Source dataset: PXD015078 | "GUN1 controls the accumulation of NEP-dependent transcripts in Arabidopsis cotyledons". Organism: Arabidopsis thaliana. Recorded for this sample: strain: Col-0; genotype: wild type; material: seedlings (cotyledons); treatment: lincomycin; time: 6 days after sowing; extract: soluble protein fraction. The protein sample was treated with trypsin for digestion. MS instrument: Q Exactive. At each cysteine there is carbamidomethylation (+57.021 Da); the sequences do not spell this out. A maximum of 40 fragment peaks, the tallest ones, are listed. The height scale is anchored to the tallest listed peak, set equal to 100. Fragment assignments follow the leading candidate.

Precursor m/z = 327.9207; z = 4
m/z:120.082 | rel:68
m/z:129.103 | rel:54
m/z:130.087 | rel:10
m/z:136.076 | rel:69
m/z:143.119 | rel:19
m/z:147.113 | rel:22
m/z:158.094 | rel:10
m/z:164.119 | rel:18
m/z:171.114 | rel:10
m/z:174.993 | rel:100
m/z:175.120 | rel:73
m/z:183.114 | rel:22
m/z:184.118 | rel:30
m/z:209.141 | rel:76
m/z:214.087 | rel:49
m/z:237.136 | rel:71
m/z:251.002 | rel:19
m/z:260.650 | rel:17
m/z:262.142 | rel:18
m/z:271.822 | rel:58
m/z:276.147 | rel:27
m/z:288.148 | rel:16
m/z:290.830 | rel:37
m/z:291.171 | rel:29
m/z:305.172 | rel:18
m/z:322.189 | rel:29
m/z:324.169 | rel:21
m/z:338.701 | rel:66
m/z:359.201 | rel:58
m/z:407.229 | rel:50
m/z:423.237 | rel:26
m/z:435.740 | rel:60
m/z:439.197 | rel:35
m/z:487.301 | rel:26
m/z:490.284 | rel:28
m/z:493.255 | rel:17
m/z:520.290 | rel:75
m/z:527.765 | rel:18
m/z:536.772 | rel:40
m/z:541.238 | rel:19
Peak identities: y1 +R 175.12, y2 +F 322.19, y3 +T 423.24, y4 +P 520.29, y4^2 260.65, y5^2 +R 338.70, y6^2 +H 407.23, y6^3 271.82, y7^2 +G 435.74, y7^3 290.83, y8^2 +D 493.26, y9^2 +S 536.77, b2 +HV 237.14, b3 +S 324.17, b4 +D 439.20, y1-NH3 158.09, y9-H2O^2 527.77, a2 209.14, immonium F 120.08
Possible identities:
- HVSDGHRPTFR - confident
Modifications: none | Calculated monoisotopic mass: 1307.6483 Da | Explained intensity: 56% | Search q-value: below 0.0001 | Protein: Serine/threonine-protein kinase VIK (VIK, Q9XI87) | Residues the ladder does not order: H1-V2